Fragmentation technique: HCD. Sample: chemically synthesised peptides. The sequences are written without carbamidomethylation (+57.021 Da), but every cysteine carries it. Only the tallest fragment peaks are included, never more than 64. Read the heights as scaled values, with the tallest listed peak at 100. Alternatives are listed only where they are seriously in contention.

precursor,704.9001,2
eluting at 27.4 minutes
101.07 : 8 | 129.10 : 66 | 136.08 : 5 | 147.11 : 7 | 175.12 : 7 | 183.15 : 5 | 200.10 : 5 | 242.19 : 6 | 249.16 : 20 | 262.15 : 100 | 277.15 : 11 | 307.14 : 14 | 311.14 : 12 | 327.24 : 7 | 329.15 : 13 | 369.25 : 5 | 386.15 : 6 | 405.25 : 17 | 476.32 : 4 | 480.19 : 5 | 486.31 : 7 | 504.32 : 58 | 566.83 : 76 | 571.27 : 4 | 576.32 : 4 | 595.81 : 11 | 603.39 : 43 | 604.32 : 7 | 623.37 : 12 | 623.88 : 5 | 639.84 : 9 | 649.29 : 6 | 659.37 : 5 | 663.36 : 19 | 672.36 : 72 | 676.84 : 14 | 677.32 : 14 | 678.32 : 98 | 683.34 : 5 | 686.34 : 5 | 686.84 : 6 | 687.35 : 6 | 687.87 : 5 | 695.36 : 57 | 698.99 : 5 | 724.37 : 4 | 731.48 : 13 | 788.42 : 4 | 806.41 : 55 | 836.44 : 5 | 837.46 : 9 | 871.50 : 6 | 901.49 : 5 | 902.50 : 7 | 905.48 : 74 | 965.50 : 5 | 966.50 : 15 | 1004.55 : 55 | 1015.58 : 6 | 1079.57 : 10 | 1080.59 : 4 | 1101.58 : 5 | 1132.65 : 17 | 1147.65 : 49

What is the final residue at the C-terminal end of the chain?
Residue: arginine (R).

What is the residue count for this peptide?
12 residues long.

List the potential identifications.
YLKVVKPFGDSR
Match confidence: secure, 99%
Lower-ranked matches: none close

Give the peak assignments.
imm(Y) 136.08
y1 175.12
internal LK 242.19
a2 249.16
y2 262.15
b2 277.15
internal KVV 327.24
b3 405.25
a4 476.32
b4-H2O 486.31
b4 504.32
y10++ 566.83
b5 603.39
y11++ 623.37
y6 678.32
b6 731.48
y7 806.41
y8 905.48
y9 1004.55
y10 1132.65
b10 1147.65

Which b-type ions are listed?
b2, b3, b4, b5, b6 and b10.